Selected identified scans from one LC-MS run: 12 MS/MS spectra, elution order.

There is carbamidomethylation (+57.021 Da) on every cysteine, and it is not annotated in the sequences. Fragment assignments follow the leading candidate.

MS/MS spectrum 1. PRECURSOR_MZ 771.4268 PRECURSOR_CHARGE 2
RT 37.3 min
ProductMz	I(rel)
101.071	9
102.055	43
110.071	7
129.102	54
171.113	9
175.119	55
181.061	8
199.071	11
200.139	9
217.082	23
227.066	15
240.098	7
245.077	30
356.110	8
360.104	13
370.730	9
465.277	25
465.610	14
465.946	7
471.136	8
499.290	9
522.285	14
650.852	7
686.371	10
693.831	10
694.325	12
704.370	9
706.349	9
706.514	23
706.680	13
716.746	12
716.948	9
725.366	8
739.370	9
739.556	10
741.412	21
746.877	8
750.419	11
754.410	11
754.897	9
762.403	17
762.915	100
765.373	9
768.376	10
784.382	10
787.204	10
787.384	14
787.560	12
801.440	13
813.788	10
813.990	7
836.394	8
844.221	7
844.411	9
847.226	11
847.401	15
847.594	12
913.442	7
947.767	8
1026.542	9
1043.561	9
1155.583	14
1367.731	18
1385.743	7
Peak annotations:
- 101.071: imm(Q)
- 102.055: imm(E)
- 171.113: b2+
- 175.119: y1+
- 499.290: b5+
- 522.285: y8++
- 650.852: y10++
- 686.371: y11++
- 741.412: b7+
- 762.915: prec-NH3++
- 801.440: y6+
- 913.442: y7-NH3+
- 1026.542: y8-NH3+
- 1043.561: y8+
- 1155.583: y9-NH3+
- 1367.731: b12+
Potential peptides:
1. VAAKELEQVNRER (highly likely, 90%)
Chemical formula: C64H112N22O22
Monoisotopic mass: 1540.8322 Da
Precursor mass error: +4.5 ppm
Bonds covered: 5 of 12
Neutral mass: 1540.839 Da

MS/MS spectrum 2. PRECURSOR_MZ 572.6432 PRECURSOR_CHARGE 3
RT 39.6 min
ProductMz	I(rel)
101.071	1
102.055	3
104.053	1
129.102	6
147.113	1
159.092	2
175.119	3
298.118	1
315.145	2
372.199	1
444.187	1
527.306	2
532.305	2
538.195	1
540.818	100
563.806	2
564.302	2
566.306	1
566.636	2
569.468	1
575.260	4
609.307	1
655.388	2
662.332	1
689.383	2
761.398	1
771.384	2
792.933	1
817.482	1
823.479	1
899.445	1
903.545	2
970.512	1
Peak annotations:
- 101.071: imm(Q)
- 102.055: imm(E)
- 104.053: imm(M)
- 129.102: y1-H2O+
- 147.113: y1+
- 566.636: prec-H2O+++
- 575.260: b5+
- 662.332: b12-NH3++
- 689.383: y6+
- 771.384: b7+
- 792.933: y14++
- 817.482: y7+
- 899.445: b8+
Potential peptides:
1. MTARDPVQKELATQK (highly likely, 90%)
Chemical formula: C72H126N22O24S
Monoisotopic mass: 1714.9036 Da
Precursor mass error: +2.4 ppm
Bonds covered: 6 of 14
Neutral mass: 1714.908 Da

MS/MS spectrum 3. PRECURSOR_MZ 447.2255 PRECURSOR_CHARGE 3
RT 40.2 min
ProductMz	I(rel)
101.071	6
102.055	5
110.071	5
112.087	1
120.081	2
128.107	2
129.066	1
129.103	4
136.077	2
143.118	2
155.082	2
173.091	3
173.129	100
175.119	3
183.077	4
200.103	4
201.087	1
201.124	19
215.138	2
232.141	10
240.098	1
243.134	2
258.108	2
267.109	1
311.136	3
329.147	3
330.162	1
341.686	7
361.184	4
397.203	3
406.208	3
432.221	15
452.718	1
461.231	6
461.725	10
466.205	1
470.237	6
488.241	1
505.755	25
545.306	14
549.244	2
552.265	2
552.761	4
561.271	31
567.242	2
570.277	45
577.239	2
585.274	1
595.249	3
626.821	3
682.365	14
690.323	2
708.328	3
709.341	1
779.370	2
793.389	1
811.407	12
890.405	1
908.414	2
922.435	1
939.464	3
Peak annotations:
- 101.071: imm(Q)
- 102.055: imm(E)
- 110.071: imm(H)
- 112.087: imm(R-NH3)
- 173.091: internal EA-CO
- 173.129: a2+
- 175.119: y1+
- 183.077: internal EA-H2O
- 200.103: internal AQ
- 201.087: internal EA
- 201.124: b2+
- 215.138: internal LE-CO
- 232.141: y2+
- 240.098: internal QE-H2O
- 243.134: internal LE
- 258.108: internal QE
- 267.109: internal EH
- 311.136: internal EAQ-H2O
- 329.147: internal EAQ
- 341.686: y6++
- 361.184: y3+
- 397.203: y7-H2O++
- 406.208: y7++
- 432.221: y4+
- 461.231: y8-H2O++
- 461.725: y8-NH3++
- 466.205: internal AQEH
- 470.237: y8++
- 505.755: y9++
- 545.306: y5+
- 561.271: y10-H2O++
- 570.277: y10++
- 626.821: y11++
- 682.365: y6+
- 793.389: y7-H2O+
- 811.407: y7+
- 922.435: y8-NH3+
- 939.464: y8+
Potential peptides:
1. SLEAQEHLAEGR (almost certain, 99%)
Chemical formula: C55H90N18O21
Monoisotopic mass: 1338.6528 Da
Precursor mass error: +1.4 ppm
Bonds covered: 11 of 11
Neutral mass: 1338.655 Da

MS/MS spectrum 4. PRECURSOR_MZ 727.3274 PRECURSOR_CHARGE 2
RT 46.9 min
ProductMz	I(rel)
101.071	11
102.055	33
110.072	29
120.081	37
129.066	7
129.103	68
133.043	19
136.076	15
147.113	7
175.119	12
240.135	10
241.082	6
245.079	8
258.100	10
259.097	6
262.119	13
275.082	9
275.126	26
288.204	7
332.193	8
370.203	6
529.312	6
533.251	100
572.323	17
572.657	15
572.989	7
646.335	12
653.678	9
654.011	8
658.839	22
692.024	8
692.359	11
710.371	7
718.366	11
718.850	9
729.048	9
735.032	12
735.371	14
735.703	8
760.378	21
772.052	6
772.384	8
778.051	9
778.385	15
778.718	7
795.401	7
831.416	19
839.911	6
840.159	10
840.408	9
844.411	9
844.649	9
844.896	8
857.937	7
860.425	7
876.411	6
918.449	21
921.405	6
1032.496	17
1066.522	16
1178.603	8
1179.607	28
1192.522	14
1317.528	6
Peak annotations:
- 120.081: imm(F)
- 133.043: imm(C(cam))
- 175.119: y1+
- 262.119: b2+
- 533.251: y4+
- 646.335: y5+
- 760.378: y6+
- 831.416: y7+
- 918.449: y8+
- 1032.496: y9+
- 1192.522: y10+
Potential peptides:
1. FNCNSANIPTCR (highly likely, 90%)
Chemical formula: C58H92N20O20S2
Monoisotopic mass: 1452.6238 Da
Precursor mass error: +11.3 ppm
Bonds covered: 8 of 11
Neutral mass: 1452.640 Da

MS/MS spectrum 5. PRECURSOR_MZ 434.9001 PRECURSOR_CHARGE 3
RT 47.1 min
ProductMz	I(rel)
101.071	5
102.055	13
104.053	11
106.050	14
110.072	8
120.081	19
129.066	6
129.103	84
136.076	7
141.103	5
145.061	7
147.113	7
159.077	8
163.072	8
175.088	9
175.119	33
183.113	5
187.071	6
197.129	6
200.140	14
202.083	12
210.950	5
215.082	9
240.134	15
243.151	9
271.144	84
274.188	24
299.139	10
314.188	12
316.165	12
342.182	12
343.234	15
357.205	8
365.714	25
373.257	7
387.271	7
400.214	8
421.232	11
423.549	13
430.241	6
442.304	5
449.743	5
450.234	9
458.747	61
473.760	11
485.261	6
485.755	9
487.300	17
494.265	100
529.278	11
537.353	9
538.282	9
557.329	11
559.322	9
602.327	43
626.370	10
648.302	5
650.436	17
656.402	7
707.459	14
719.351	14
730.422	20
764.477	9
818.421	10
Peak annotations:
- 102.055: imm(E)
- 175.119: y1+
- 200.140: a2+
- 274.188: y2+
- 387.271: y3+
- 473.760: y8++
- 529.278: y9-H2O++
- 538.282: y9++
- 559.322: y5+
- 719.351: y6+
- 818.421: y7+
Potential peptides:
1. NLEKVCGDLVR (highly likely, 90%)
Chemical formula: C54H95N17O18S
Monoisotopic mass: 1301.6762 Da
Precursor mass error: +1.8 ppm
Bonds covered: 8 of 10
Neutral mass: 1301.678 Da

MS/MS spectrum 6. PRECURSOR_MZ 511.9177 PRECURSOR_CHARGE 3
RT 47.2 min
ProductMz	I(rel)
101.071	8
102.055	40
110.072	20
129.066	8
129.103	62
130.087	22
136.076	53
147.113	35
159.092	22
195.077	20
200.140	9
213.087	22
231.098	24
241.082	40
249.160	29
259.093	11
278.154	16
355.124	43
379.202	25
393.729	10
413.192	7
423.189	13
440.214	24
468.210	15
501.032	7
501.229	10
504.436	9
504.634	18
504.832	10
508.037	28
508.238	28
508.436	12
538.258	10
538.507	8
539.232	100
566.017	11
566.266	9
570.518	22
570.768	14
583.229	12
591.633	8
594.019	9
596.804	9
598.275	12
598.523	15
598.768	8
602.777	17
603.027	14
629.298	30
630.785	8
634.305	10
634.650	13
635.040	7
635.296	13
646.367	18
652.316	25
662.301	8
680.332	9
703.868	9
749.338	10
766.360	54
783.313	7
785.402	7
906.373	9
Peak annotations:
- 101.071: imm(Q)
- 102.055: imm(E)
- 110.072: imm(H)
- 129.103: y1-H2O+
- 130.087: y1-NH3+
- 136.076: imm(Y)
- 147.113: y1+
- 159.092: imm(W)
- 249.160: a2+
- 629.298: y11++
- 749.338: b7+
- 785.402: y6+
Potential peptides:
1. YLSGEAQHVEWSK (highly likely, 90%)
Chemical formula: C69H100N18O22
Monoisotopic mass: 1532.7260 Da
Precursor mass error: +3.5 ppm
Bonds covered: 3 of 12
Neutral mass: 1532.731 Da

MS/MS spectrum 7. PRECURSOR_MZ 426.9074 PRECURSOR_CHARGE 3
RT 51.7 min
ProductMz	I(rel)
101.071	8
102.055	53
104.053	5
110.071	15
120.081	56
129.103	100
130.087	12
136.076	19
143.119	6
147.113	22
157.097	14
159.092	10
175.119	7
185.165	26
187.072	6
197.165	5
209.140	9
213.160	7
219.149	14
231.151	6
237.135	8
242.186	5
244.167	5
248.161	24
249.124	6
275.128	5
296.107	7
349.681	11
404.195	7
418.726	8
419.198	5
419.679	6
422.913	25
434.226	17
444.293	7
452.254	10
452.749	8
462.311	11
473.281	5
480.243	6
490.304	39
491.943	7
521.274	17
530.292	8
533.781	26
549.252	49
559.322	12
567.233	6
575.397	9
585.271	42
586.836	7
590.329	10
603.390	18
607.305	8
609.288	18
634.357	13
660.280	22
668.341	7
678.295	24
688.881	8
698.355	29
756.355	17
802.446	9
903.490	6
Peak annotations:
- 136.076: imm(Y)
- 175.119: y1+
- 185.165: a2+
- 213.160: b2+
- 444.293: y4+
- 452.254: y8++
- 533.781: y9++
- 559.322: y5+
- 590.329: y10++
- 802.446: y7+
- 903.490: y8+
Potential peptides:
1. VLYTDKDVLGR (highly likely, 90%)
Chemical formula: C57H95N15O18
Monoisotopic mass: 1277.6980 Da
Precursor mass error: +1.9 ppm
Bonds covered: 7 of 10
Neutral mass: 1277.700 Da
Probable second peptide in the scan: KITFLEDGETK [z=3] - y1+ 147.113, b2+ 242.186, y2+ 248.161, y4+ 434.226, b4+ 490.304, y5+ 549.252, b5+ 603.390, y6+ 678.295

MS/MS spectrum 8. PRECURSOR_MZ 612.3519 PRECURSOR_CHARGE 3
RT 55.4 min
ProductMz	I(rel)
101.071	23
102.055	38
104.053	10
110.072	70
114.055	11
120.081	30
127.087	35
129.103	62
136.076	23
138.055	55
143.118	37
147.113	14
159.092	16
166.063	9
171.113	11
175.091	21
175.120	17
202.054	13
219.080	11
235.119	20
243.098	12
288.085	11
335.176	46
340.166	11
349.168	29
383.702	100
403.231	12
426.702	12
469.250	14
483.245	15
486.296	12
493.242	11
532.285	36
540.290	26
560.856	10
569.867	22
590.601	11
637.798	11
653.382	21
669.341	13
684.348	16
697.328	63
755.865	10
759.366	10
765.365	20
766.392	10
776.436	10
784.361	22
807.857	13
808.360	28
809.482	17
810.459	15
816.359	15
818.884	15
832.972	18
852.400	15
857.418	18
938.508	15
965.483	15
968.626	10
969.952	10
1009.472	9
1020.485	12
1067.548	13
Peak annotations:
- 102.055: imm(E)
- 110.072: imm(H)
- 129.103: y1-H2O+
- 143.118: a2+
- 147.113: y1+
- 171.113: b2+
- 175.091: y3++
- 340.166: y7-H2O++
- 560.856: b10-H2O++
- 569.867: b10++
- 697.328: y7+
- 776.436: y14++
- 832.972: y15++
- 938.508: y9+
- 1067.548: y10+
Potential peptides:
1. GILDKIKEKLPGGHSDK (highly likely, 90%)
Chemical formula: C81H139N23O25
Monoisotopic mass: 1834.0312 Da
Precursor mass error: +1.4 ppm
Bonds covered: 7 of 16
Neutral mass: 1834.034 Da

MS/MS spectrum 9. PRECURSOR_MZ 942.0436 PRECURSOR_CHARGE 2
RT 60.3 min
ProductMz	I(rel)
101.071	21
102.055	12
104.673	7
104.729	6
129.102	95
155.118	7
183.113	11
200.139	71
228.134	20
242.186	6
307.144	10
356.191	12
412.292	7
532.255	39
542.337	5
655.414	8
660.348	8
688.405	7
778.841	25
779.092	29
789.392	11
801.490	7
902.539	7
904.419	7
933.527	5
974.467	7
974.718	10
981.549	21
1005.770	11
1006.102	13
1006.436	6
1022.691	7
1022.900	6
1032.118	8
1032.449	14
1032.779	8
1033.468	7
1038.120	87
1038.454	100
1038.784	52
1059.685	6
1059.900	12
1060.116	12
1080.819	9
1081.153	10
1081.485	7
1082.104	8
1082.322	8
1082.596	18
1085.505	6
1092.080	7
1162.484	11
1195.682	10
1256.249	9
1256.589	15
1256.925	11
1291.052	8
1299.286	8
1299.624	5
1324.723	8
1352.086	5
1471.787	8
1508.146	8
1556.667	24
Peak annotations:
- 101.071: imm(Q)
- 102.055: imm(E)
- 412.292: b4+
- 542.337: b5-NH3+
- 688.405: b6+
- 801.490: b7+
- 902.539: b8+
- 933.527: prec-NH3++
- 981.549: y8+
- 1082.596: y9+
- 1195.682: y10+
- 1324.723: y11+
- 1471.787: y12+
Potential peptides:
1. LGKLFEITPEKNPQLR (highly likely, 90%)
Chemical formula: C86H143N23O24
Monoisotopic mass: 1882.0676 Da
Precursor mass error: +2.7 ppm
Bonds covered: 5 of 15
Neutral mass: 1882.073 Da

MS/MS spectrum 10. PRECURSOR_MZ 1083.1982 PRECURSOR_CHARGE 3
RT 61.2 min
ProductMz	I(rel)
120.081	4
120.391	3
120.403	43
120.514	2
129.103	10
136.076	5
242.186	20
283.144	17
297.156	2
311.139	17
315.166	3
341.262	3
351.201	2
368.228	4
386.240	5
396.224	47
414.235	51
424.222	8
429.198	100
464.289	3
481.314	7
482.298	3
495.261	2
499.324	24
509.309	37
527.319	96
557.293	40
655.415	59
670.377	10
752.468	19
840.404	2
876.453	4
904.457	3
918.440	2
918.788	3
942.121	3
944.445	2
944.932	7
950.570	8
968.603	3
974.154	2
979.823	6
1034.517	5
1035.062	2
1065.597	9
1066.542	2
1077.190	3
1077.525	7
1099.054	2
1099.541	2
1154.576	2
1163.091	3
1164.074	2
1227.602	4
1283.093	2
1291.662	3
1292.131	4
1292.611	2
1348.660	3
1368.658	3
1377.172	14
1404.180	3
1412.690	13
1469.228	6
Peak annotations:
- 120.081: imm(F)
- 129.103: y1-H2O+
- 136.076: imm(Y)
- 283.144: a2+
- 311.139: b2+
- 396.224: a3+
- 424.222: b3+
- 495.261: b4+
- 840.404: y15++
- 876.453: y9+
- 904.457: y16++
- 942.121: y25+++
- 979.823: y26+++
- 1034.517: y18++
- 1077.190: prec-H2O+++
- 1077.525: prec-NH3+++
- 1099.054: y19++
- 1154.576: y20-NH3++
- 1163.091: y20++
- 1227.602: y21++
- 1348.660: y23++
- 1368.658: y24-NH3++
- 1377.172: y24++
- 1404.180: y25-NH3++
- 1412.690: y25++
- 1469.228: y26++
Potential peptides:
1. FYLAGNQEQEFLKYQQQQQGGSQSQKGK (highly likely, 90%)
Chemical formula: C142H215N41O47
Monoisotopic mass: 3246.5694 Da
Precursor mass error: +1.0 ppm
Bonds covered: 11 of 27
Neutral mass: 3246.573 Da

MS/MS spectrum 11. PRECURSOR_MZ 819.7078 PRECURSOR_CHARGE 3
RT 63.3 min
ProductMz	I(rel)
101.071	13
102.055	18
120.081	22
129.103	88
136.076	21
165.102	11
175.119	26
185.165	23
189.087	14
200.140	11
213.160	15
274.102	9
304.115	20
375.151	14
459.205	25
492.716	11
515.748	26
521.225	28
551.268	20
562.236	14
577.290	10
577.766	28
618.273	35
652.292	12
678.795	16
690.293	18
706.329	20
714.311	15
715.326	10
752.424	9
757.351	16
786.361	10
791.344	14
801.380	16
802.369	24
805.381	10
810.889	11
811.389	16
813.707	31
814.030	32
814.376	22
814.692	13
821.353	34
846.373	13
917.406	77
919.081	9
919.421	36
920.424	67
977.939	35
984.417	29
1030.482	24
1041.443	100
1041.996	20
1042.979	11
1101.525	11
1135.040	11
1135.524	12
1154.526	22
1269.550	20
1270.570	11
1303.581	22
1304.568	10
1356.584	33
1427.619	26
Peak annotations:
- 102.055: imm(E)
- 136.076: imm(Y)
- 175.119: y1+
- 189.087: b2+
- 200.140: internal AK
- 274.102: internal SDA
- 304.115: b3+
- 375.151: b4+
- 459.205: b9++
- 492.716: y7++
- 515.748: b10++
- 521.225: y8++
- 551.268: b11++
- 577.290: y4+
- 577.766: y9++
- 618.273: b6+
- 652.292: b13++
- 678.795: y11++
- 706.329: y5+
- 714.311: y12++
- 715.326: b7+
- 813.707: prec-H2O+++
- 814.030: prec-NH3+++
- 821.353: y6+
- 846.373: b8+
- 917.406: b9+
- 920.424: y16++
- 977.939: y17++
- 984.417: y7+
- 1030.482: b10+
- 1041.443: y8+
- 1101.525: b11+
- 1154.526: y9+
- 1269.550: y10+
- 1303.581: b13+
- 1356.584: y11+
- 1427.619: y12+
Potential peptides:
1. TSDAKDPMAIASDLGYDENCKR (almost certain, 99%)
Chemical formula: C100H161N29O39S2
Monoisotopic mass: 2456.0948 Da
Precursor mass error: +2.8 ppm
Bonds covered: 18 of 21
Neutral mass: 2456.102 Da

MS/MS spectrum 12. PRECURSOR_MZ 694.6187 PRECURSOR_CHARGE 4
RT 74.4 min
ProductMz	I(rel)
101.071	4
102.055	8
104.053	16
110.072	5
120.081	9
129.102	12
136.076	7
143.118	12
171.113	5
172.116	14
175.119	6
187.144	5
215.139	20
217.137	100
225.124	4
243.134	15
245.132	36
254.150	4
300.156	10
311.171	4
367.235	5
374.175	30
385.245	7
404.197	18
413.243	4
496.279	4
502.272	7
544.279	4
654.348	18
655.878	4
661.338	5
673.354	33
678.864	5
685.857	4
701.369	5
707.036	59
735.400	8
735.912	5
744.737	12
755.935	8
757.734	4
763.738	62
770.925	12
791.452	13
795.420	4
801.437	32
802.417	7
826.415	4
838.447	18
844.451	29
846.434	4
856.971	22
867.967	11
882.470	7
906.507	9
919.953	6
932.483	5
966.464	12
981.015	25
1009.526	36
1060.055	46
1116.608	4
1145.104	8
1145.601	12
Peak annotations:
- 102.055: imm(E)
- 104.053: imm(M)
- 110.072: imm(H)
- 143.118: internal LG-CO
- 171.113: internal LG
- 175.119: y1+
- 187.144: internal IT-CO
- 215.139: internal IT
- 217.137: a2+
- 225.124: internal IE-H2O
- 243.134: internal IE
- 245.132: b2+
- 300.156: internal ELG
- 374.175: b3+
- 385.245: internal LGIT
- 413.243: internal IELG
- 544.279: b5+
- 654.348: y19+++
- 673.354: y20+++
- 678.864: y13++
- 701.369: b14-H2O++
- 707.036: y21+++
- 735.400: y14++
- 744.737: y22+++
- 763.738: y23+++
- 770.925: y15++
- 801.437: y24+++
- 844.451: y25+++
- 846.434: y8+
- 867.967: y17++
- 932.483: y18++
- 981.015: y19++
- 1009.526: y20++
- 1060.055: y21++
- 1116.608: y22++
- 1145.104: y23++
- 1145.601: y23++ isotope
Potential peptides:
1. MIELGITGPEGHALSRPAVLEGEATAR (almost certain, 99%)
Chemical formula: C119H199N35O39S
Monoisotopic mass: 2774.4385 Da
Precursor mass error: +2.6 ppm
Bonds covered: 14 of 26
Neutral mass: 2774.446 Da

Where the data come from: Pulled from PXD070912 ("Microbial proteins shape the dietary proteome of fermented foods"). Metaproteomic survey of 17 fermented foods, each analysed in triplicate, to measure how much microbial protein contributes to the food proteome. This subset holds three tempeh runs. Bead-beating lysis in 5% SDS, S-Trap digestion with trypsin, 1 µg peptides on 75 cm PepMap C18 nanoLC, 140 min gradient, Orbitrap Exploris 480 DDA top-15. Conditions of this sample: material: tempeh; extract: SDS lysate, S-Trap tryptic peptides. Protease for the digest: trypsin. How were the spectra acquired? On Orbitrap Exploris 480, using HCD.